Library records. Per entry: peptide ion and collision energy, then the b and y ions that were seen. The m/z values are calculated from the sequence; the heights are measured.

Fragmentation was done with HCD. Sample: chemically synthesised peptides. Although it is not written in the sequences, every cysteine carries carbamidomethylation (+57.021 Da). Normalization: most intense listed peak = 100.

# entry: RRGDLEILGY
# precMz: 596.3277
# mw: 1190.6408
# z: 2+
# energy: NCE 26
# M/Z,Abundance,label
182.081,24,y1
239.103,25,y2
299.675,2,b5²⁺
313.210,18,b2
352.187,14,y3
364.196,54,b6²⁺
370.231,2,b3
420.738,46,b7²⁺
465.271,7,y4
477.280,100,b8²⁺
485.258,38,b4
505.791,54,b9²⁺
598.342,4,b5
707.397,13,y6
727.385,6,b6
840.469,6,b7
953.553,3,b8
1010.574,7,b9

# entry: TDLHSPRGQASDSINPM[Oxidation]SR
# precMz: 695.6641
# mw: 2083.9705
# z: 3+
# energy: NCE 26
# M/Z,Abundance,label
175.119,1,y1
217.082,9,b2
253.623,1,y4²⁺
310.645,2,y5²⁺
330.166,3,b3
467.225,27,b4
496.749,5,b9²⁺
506.239,15,y4
532.268,7,b10²⁺
554.257,17,b5
575.784,6,b11²⁺
611.280,1,y11²⁺
620.282,19,y5
633.297,21,b12²⁺
676.813,15,b13²⁺
733.355,20,b14²⁺
733.366,20,y6
766.368,50,y14²⁺
790.377,18,b15²⁺
809.884,100,y15²⁺
820.398,16,y7
878.413,38,y16²⁺
934.955,8,y17²⁺
935.425,8,y8
1022.457,2,y9

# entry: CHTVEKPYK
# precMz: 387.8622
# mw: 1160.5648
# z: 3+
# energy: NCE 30
# M/Z,Abundance,label
147.113,73,y1
204.118,28,y3²⁺
298.097,76,b2
310.176,48,y2
399.145,47,b3
407.229,100,y3

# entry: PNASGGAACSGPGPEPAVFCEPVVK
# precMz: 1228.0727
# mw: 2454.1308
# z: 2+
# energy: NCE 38
# M/Z,Abundance,label
147.113,19,y1
212.103,65,b2
246.181,42,y2
283.140,49,b3
345.250,5,y3
370.172,20,b4
427.194,8,b5
442.302,100,y4
484.215,6,b6
555.252,16,b7
571.345,6,y5
626.289,13,b8
731.376,17,y6
786.320,4,b9
878.444,27,y7
930.373,10,b11
977.512,11,y8
1084.448,18,b13
1145.602,40,y10
1310.543,14,b15
1371.698,10,y12
1525.772,9,y14
1582.793,8,y15